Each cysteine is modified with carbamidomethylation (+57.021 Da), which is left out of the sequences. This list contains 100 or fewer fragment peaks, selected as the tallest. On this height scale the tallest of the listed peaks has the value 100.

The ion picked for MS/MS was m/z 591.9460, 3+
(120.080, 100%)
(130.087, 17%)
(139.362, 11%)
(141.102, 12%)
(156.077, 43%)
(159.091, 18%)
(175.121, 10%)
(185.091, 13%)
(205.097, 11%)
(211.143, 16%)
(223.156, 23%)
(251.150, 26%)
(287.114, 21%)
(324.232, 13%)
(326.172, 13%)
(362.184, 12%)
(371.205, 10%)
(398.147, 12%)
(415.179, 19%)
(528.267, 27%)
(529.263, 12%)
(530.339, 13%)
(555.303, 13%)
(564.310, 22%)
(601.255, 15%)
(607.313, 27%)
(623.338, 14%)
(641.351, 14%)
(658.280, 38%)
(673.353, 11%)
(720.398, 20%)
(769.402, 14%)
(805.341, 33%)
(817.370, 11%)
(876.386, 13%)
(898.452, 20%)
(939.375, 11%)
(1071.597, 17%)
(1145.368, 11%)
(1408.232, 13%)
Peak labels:
m/z 120.080: immonium F
m/z 156.077: y1
m/z 159.091: immonium W
m/z 185.091: b2-H2O
m/z 205.097: int. FG
m/z 211.143: int. PL
m/z 287.114: y2
m/z 326.172: int. DPL
m/z 398.147: y3-NH3
m/z 415.179: b4
m/z 528.267: b5
m/z 601.255: y4
m/z 623.338: b6-H2O
m/z 641.351: b6
m/z 658.280: y5
m/z 769.402: b7
m/z 805.341: y6
m/z 876.386: y7
m/z 898.452: b8
Peptide call: TTDPLLQEAFGWQMH [99%]
Modified residues: none
Elemental formula: C80H116N20O24S
Theoretical neutral mass: 1772.8192 Da
Backbone bonds with an ion: 10 of 14
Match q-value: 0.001
Protein match: Biotin carboxylase (lpg1829, Q5ZUG9)
Protein's organism: Legionella pneumophila
Neutral mass: 1772.816 Da

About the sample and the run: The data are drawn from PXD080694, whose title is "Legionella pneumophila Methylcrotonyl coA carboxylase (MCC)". Organisms in this study: Legionella pneumophila subsp. pneumophila and Legionella pneumophila subsp. pneumophila str. Philadelphia 1. StrepXT affinity purification, SDS-PAGE, gel band excision, digestion, LC-MS/MS on Orbitrap Exploris 240. The enzyme used for digestion was trypsin. Acquisition instrument: Orbitrap Exploris 240.